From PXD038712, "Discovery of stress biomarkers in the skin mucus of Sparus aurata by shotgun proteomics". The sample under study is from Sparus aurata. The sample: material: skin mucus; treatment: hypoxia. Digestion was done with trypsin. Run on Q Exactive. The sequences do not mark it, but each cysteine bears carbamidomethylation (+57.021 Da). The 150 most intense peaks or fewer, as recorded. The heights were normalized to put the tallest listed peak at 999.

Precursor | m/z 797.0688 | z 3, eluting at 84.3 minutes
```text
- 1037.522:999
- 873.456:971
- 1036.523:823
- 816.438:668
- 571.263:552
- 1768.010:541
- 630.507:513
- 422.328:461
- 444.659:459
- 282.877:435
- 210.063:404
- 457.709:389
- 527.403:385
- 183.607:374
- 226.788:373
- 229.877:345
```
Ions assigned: 816.438 y7+; 873.456 y8+; 1036.523 y9+; 1037.522 y9+ isotope
Match: VPMKPSIEDQDIYGPNTVMVR
Conf.: 60%
Precursor neutral mass: 2388.185 Da